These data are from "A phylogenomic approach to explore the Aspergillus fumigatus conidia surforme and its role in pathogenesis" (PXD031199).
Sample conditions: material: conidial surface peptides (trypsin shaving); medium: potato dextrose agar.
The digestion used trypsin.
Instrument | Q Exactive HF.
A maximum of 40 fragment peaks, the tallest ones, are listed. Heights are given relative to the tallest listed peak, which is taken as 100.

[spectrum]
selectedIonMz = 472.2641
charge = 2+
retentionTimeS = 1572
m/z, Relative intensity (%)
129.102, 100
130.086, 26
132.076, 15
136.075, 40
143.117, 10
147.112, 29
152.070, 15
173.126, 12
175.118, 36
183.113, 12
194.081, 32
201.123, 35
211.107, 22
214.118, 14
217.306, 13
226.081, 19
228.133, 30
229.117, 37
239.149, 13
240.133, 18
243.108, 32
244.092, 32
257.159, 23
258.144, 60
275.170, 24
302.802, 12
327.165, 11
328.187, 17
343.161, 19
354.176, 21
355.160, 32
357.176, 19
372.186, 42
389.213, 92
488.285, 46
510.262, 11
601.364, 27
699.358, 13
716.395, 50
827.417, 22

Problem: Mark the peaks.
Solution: y1-H2O 129.102 | y3 389.213 | y2-NH3 258.144 | y6 716.395 | y4 488.285 | y3-NH3 372.186 | int(DL) 229.117 | int(DL-CO) 201.123 | int(QD) 244.092 | int(NQ) 243.108 | b2 228.133 | y1 147.112 | y5 601.364 | y1-NH3 130.086 | y2 275.170 | y2-H2O 257.159 | b2-NH3 211.107 | y7-NH3 827.417 | b3 343.161 | int(QDL) 357.176 | int(DLV) 328.187 | int(VN) 214.118 | y6-NH3 699.358

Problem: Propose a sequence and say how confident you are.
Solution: {"VQDLVNQK": "99%"}

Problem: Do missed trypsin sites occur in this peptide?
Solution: No site was missed.

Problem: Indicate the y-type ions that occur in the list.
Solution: y1, y2, y3, y4, y5 and y6.